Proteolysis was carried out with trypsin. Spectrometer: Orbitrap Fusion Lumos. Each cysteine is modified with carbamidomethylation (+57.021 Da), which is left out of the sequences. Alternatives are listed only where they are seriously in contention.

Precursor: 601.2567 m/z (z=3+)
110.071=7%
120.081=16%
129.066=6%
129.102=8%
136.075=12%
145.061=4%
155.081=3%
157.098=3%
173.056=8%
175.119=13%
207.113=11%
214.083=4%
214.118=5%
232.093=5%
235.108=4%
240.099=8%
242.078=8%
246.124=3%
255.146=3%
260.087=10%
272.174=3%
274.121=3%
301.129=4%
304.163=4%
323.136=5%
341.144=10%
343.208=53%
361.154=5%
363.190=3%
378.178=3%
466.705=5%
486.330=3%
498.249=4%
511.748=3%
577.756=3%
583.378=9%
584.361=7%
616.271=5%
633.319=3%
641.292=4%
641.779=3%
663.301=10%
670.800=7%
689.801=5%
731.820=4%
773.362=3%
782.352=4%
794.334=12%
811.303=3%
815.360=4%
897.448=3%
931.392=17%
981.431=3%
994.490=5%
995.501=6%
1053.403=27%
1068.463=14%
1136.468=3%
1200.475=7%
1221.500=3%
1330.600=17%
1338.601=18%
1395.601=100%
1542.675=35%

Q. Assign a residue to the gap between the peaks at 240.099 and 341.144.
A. Observed difference: 101.045. Matching residue: threonine (T). Residue mass: 101.048.

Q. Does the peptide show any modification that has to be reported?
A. Yes, this peptide has cyclisation to pyroglutamate on the N-terminus.

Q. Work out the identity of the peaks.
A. {"y7": 931.39, "y10": 1330.60, "y8": 1068.46, "y1": 175.12, "y6": 794.33, "immonium Y": 136.08, "y5": 663.30, "b3": 341.14, "b2": 240.10, "immonium H": 110.07, "int(QTM)": 361.15, "b3-H2O": 323.14, "y9^2+": 616.27, "y2": 304.16}

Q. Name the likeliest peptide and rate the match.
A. (pyro)-QQTMVYHHMTEEER [very high]

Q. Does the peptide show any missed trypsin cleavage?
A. No missed cleavages.

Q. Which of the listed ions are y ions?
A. y1, y2, y5, y6, y7, y8, y9 and y10.